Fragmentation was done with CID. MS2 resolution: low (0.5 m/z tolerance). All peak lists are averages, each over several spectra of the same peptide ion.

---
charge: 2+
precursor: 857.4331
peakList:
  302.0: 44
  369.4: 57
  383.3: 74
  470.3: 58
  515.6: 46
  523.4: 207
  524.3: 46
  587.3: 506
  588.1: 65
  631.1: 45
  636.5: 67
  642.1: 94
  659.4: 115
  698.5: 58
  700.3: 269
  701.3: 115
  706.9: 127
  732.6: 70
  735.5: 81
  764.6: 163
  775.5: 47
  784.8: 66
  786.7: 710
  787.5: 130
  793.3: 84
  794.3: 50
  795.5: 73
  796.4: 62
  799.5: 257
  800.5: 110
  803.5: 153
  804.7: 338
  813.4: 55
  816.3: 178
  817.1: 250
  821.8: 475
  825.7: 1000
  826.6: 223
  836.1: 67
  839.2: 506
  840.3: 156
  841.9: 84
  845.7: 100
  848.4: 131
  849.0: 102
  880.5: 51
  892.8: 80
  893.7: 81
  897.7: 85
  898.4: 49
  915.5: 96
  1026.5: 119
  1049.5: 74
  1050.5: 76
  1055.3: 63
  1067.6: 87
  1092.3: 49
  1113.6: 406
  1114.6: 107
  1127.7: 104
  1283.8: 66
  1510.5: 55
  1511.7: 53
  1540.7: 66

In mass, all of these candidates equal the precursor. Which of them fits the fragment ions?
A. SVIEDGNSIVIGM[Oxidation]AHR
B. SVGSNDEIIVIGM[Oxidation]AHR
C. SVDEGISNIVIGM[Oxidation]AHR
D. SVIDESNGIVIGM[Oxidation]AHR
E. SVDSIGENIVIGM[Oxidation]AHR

C fits best. b and y ion matches: 8 for A, 8 for B, 13 for C, 8 for D and 10 for E.

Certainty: 99%
Annotation: 302.0 -> b3, 383.3 -> y3, 470.3 -> b5-H2O, 587.3 -> y5, 700.3 -> y6, 701.3 -> y6+i, 706.9 -> y13^2, 764.6 -> y14^2, 799.5 -> y7, 800.5 -> y7+i, 848.4 -> precursor-H2O^2, 898.4 -> b9-NH3, 915.5 -> b9, 1026.5 -> y9, 1113.6 -> y10, 1114.6 -> y10+i, 1127.7 -> b11, 1283.8 -> y12